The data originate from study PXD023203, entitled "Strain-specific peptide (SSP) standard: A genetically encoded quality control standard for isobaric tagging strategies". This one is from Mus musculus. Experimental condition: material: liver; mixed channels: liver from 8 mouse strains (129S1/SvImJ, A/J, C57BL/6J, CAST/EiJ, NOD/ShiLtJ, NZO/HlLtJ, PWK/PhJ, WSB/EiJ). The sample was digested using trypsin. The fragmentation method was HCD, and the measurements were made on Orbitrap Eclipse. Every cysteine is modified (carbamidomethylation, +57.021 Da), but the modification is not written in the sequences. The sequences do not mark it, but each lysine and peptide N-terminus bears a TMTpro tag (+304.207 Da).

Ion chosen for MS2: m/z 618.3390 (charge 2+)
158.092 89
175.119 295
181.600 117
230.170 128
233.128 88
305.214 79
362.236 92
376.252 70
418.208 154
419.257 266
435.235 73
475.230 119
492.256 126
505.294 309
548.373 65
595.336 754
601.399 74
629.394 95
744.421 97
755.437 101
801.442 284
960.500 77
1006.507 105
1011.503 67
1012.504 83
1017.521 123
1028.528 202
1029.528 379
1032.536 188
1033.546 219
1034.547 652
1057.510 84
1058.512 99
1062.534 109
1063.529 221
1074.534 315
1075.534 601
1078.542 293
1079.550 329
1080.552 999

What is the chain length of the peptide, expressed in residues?
It has 9 residues.

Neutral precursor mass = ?
Taking the proton mass 1.00728 off the m/z and then multiplying by 2 gives 1234.663 Da.

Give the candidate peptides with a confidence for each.
* GGPLS(+27.99)GPYR 90%

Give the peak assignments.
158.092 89 y1-NH3+
175.119 295 y1+
181.600 117 ?
230.170 128 ?
233.128 88 ?
305.214 79 intact tag
362.236 92 b1+
376.252 70 ?
418.208 154 y3-NH3+
419.257 266 b2+
435.235 73 y3+
475.230 119 y4-NH3+
492.256 126 y4+
505.294 309 ?
548.373 65 ?
595.336 754 ?
601.399 74 a4+
629.394 95 b4+
744.421 97 b5+
755.437 101 ?
801.442 284 b6+
960.500 77 ?
1006.507 105 ?
1011.503 67 ?
1012.504 83 ?
1017.521 123 ?
1028.528 202 ?
1029.528 379 ?
1032.536 188 ?
1033.546 219 ?
1034.547 652 ?
1057.510 84 ?
1058.512 99 ?
1062.534 109 ?
1063.529 221 ?
1074.534 315 ?
1075.534 601 ?
1078.542 293 ?
1079.550 329 ?
1080.552 999 ?

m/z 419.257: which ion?
m/z 419.257, ion b2+, the first 2 residues (GG), charge 1+.

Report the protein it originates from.
Carbonic anhydrase 3 (Ca3, P16015), residues 81 to 89.